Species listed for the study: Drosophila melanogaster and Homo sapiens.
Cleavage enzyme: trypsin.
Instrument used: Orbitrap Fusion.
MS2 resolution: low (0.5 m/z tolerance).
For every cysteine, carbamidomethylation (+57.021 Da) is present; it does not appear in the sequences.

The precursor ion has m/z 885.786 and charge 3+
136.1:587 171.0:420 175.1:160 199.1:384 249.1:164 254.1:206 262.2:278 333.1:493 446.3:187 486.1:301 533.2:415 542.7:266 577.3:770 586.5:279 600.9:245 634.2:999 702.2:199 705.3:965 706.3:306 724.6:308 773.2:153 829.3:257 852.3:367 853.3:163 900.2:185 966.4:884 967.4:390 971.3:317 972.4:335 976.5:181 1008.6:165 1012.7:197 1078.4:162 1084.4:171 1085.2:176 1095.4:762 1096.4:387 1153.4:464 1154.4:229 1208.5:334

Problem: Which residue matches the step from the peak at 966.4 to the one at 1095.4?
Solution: The step is 129.0; glutamate (E) has residue mass 129.0 and matches it.

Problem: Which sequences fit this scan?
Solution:
* VVAGGGCVEAALSIYLENFATSLASR	near certain, 99%

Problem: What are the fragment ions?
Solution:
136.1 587 imm. Y
171.0 420 a2
175.1 160 y1
199.1 384 b2
249.1 164 none
254.1 206 none
262.2 278 y2
333.1 493 y3
446.3 187 y4
486.1 301 none
533.2 415 y5
542.7 266 b12^2+
577.3 770 b13-H2O^2+
586.5 279 b13^2+
600.9 245 none
634.2 999 y6
702.2 199 none
705.3 965 y7
706.3 306 y7 isotope
724.6 308 b15^2+
773.2 153 none
829.3 257 b9
852.3 367 y8
853.3 163 y8 isotope
900.2 185 b10
966.4 884 y9
967.4 390 y9 isotope
971.3 317 b11
972.4 335 none
976.5 181 none
1008.6 165 none
1012.7 197 none
1078.4 162 y10-NH3
1084.4 171 b12
1085.2 176 none
1095.4 762 y10
1096.4 387 y10 isotope
1153.4 464 none
1154.4 229 none
1208.5 334 y11

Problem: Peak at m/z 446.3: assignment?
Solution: The ion y4 gives the peak at m/z 446.3; it corresponds to the last 4 residues (LASR), charge 1+.

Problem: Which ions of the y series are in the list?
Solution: y1, y2, y3, y4, y5, y6, y7, y8, y9, y10 and y11.

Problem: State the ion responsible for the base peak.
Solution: The ion at m/z 634.2 is y6, corresponding to the last 6 residues (TSLASR), charge 1+.

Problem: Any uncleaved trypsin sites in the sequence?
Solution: There are none.